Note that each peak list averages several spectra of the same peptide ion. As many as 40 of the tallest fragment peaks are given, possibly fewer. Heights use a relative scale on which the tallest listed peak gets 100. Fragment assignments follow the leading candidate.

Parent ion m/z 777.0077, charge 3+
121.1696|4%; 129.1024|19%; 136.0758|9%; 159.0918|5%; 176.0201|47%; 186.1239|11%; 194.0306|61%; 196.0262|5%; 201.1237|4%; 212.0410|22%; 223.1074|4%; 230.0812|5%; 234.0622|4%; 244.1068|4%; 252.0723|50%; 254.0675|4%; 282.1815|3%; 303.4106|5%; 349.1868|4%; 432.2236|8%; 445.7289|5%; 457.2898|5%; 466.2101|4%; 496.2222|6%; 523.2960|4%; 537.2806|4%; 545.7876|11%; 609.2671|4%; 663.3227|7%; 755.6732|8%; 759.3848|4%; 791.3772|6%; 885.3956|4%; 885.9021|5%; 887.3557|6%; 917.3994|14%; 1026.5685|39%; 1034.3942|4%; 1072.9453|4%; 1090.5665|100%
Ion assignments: 609.2671 y5 | 887.3557 y7 +YD | 1034.3942 y8 +M(+15.99) | 917.3994 y15++ | 186.1239 b2 +GK | 349.1868 b3 +Y | 496.2222 b4 +M(+15.99) | 129.1024 y1-H2O | 885.3956 y15-CH4SO++ | 432.2236 b4-CH4SO | 755.6732 prec-CH4SO+++ | 136.0758 Imm-Y | 159.0918 Imm-W | 885.9021 y15-CH4SO++ 13C
Leading candidate: GKYM(+15.99)PGKPAWYM(+15.99)YDSC(+57.02)QSK
Chance of being right: 0.90
Alternatives: none in contention
Modifications: oxidation on M4, oxidation on M12 and carbamidomethylation on C16; Order not shown by the fragments: G1-K2, P5-Y11, Y13-D14, S15-K19

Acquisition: Sample organism: Escherichia coli. The experiment used HCD for fragmentation.